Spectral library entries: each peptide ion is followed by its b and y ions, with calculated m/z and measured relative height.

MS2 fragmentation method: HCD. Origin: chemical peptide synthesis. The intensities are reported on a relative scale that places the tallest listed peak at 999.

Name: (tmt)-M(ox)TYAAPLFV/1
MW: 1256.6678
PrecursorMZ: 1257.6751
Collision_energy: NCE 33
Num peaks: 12
265.155 140 y2
377.206 230 b1
378.239 10 y3
475.292 230 y4
478.253 210 b2
546.329 60 y5
641.317 430 b3
712.354 919 b4
783.391 999 b5
880.444 40 b6
993.528 110 b7
1140.596 50 b8

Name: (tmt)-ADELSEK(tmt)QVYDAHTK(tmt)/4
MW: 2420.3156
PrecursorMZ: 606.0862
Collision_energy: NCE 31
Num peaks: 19
307.695 192 y3++
343.213 346 y4++
376.276 154 y1
416.234 38 b2
477.323 461 y2
545.277 77 b3
614.382 115 y3
616.350 115 b7++
649.007 115 b13+++
658.361 38 b4
680.380 192 b8++
682.690 77 b14+++
685.419 38 y4
729.914 192 b9++
800.446 38 y5
811.445 38 b10++
868.959 999 b11++
904.478 384 b12++
963.510 38 y6

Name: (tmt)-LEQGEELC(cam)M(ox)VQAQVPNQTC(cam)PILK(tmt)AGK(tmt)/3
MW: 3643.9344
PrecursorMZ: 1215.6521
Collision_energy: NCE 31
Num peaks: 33
343.254 20 b1
376.276 30 y1
431.300 30 y4++
433.297 60 y2
472.297 50 b2
504.334 60 y3
592.910 100 y7++
600.355 50 b3
672.926 70 y8++
723.449 40 y9++
786.419 60 b5
787.479 50 y10++
861.592 60 y4
893.026 999 y12++
915.462 140 b6
942.561 150 y13++
974.676 70 y5
1006.590 70 y14++
1028.546 220 b7
1042.109 70 y15++
1106.138 50 y16++
1155.672 30 y17++
1184.813 180 y7
1335.612 90 b9
1344.844 70 y8
1434.681 130 b10
1445.891 60 y9
1562.739 40 b11
1633.776 40 b12
1761.835 30 b13
1785.046 240 y12
1860.903 70 b14
1884.114 20 y13

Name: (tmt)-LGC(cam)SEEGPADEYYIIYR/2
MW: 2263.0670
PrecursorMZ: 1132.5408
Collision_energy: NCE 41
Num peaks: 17
175.119 999 y1
338.182 320 y2
343.254 779 b1
400.276 420 b2
451.266 280 y3
560.306 549 b3
564.350 170 y4
647.338 310 b4
727.414 120 y5
776.381 709 b5
890.477 440 y6
905.424 559 b6
962.445 579 b7
1019.520 639 y7
1245.562 290 b10
1359.658 160 y11
1374.604 120 b11

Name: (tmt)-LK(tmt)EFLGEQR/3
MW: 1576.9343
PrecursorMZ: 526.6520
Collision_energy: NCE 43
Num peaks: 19
175.119 609 y1
303.178 999 y2
343.254 170 b1
350.760 120 b2++
415.281 639 b3++
432.220 20 y3
488.815 539 b4++
489.242 180 y4
545.357 210 b5++
573.868 410 b6++
602.326 120 y5
618.351 150 y8++
638.389 280 b7++
700.512 10 b2
702.419 130 b8++
749.394 160 y6
829.555 20 b3
878.437 70 y7
976.623 20 b4

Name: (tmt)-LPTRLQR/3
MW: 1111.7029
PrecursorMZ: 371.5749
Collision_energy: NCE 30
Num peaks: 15
175.119 599 y1
208.634 40 y3++
286.685 30 y4++
303.178 250 y2
337.209 30 y5++
343.254 999 b1
349.232 320 b4++
385.735 529 y6++
405.774 90 b5++
416.262 470 y3
440.307 30 b2
469.803 280 b6++
541.355 130 b3
673.410 10 y5
770.463 60 y6

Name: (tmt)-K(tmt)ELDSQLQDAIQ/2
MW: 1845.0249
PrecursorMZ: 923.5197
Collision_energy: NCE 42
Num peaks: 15
147.076 341 y1
260.160 91 y2
580.340 999 b6++
587.428 159 b1
636.882 284 b7++
700.911 159 b8++
716.471 136 b2
758.425 522 b9++
793.943 23 b10++
829.555 45 b3
944.582 284 b4
1031.614 91 b5
1159.672 148 b6
1272.756 34 b7
1515.842 34 b9

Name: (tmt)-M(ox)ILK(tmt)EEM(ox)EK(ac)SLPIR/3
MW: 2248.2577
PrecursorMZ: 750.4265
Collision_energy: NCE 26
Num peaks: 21
175.119 999 y1
377.206 320 b1
385.256 629 y3
480.819 290 b4++
490.290 150 b2
498.340 220 y4
545.341 400 b5++
585.372 190 y5
603.374 110 b3
609.862 599 b6++
683.380 190 b7++
747.901 440 b8++
755.477 539 y6
823.953 190 y11++
832.954 180 b9++
876.470 300 b10++
880.495 160 y12++
933.012 380 b11++
937.037 270 y13++
1038.080 290 b13++
1160.598 110 y9

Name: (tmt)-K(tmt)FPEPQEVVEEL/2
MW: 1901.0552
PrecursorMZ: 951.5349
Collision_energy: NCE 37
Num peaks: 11
132.102 40 y1
587.428 150 b1
593.355 320 b6++
657.877 999 b7++
707.411 340 b8++
734.497 100 b2
756.945 80 b9++
821.466 40 b10++
960.592 110 b4
1185.703 20 b6
1314.746 30 b7